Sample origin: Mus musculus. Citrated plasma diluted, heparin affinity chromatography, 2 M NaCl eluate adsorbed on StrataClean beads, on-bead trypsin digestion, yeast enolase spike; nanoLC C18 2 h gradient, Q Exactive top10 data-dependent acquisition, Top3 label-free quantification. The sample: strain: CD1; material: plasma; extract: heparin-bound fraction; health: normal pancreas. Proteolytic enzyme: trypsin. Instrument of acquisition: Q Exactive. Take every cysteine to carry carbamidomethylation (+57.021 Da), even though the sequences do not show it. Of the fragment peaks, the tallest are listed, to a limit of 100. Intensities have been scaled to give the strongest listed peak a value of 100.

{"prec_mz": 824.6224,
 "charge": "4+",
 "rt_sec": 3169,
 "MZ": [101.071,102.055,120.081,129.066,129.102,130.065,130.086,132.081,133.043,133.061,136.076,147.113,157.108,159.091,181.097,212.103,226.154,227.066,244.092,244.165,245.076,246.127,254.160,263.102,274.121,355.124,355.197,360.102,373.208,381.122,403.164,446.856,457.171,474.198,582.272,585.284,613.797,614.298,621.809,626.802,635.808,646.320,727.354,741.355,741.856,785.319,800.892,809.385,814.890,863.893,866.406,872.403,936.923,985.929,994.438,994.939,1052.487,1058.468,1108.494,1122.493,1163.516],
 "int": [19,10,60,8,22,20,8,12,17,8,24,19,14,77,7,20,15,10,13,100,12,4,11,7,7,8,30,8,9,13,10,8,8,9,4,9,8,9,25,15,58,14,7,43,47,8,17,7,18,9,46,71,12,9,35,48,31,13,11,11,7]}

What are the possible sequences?
RPGSRPWCATTPNFDEDQQWGYCLEPK
Probability correct: 0.99
Also possible: none close

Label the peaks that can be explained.
y1 (147.113); y2 (244.165); y3 (373.208); y5 (646.320); y6 (809.385); y7 (866.406); y8 (1052.487); b2 (254.160); b10++ (585.284); b11++ (635.808); b13++ (741.355); b14++ (814.890); b15++ (872.403); b16++ (936.923); b17++ (994.438); b18++ (1058.468); b19++ (1122.493); y1-H2O (129.102); y1-NH3 (130.086); y2-H2O (226.154); y3-H2O (355.197); y9-NH3 (1163.516); b11-H2O++ (626.802); b15-NH3++ (863.893); b17-NH3++ (985.929); internal PN (212.103); internal DE-H2O (227.066); internal DQ (244.092); internal DE (245.076); internal CL-CO (246.127); internal FD (263.102); internal CL (274.121); internal DED (360.102); internal GYC (381.122); internal CLE (403.164); internal PNFD (474.198); imm Q (101.071); imm E (102.055); imm F (120.081); imm C(cam) (133.043); imm Y (136.076); imm W (159.091); b13++ isotope (741.856); b17++ isotope (994.939)

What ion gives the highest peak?
m/z 244.165 is assigned as y2, that is, the last 2 residues (PK), charge 1+.

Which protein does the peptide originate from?
Coagulation factor XII (F12, Q80YC5), residues 66 to 92.

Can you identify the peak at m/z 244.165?
m/z 244.165, ion y2, the last 2 residues (PK), charge 1+.

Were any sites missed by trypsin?
None.